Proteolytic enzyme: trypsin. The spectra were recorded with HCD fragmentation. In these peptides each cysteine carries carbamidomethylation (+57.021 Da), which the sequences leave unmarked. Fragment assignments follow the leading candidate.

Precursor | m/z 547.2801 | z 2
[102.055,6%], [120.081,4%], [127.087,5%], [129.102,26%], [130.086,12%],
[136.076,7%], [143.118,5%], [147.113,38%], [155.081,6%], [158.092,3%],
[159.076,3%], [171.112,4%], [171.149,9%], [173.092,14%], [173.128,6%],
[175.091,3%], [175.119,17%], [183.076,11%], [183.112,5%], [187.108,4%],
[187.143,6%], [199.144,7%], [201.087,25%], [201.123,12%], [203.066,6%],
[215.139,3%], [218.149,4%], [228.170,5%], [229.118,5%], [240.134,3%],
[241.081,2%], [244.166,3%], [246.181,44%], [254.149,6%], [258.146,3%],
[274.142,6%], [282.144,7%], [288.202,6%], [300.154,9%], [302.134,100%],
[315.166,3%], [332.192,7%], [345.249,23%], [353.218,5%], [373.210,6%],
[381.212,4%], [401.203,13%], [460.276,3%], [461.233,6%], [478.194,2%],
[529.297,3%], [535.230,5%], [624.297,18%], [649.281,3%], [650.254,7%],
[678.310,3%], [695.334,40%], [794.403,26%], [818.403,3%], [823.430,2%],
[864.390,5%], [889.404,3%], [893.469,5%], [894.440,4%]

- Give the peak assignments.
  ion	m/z
y1 +K	147.113
y2 +A	218.149
y3 +N	332.192
y4 +E	461.233
y5 +Y	624.297
y6 +A	695.334
y7 +V	794.403
y8 +V	893.469
b2 +EA	201.087
b3 +V	300.154
y1-H2O	129.102
y1-NH3	130.086
y2-NH3	201.123
y3-NH3	315.166
y6-NH3	678.310
b2-H2O	183.076
b3-H2O	282.144
b4-H2O	381.212
a1	102.055
a2	173.092
internal AYEN	478.194
imm(Y)	136.076

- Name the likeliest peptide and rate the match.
  EAVVAYENAK
Probability correct: 99%
Next best: none found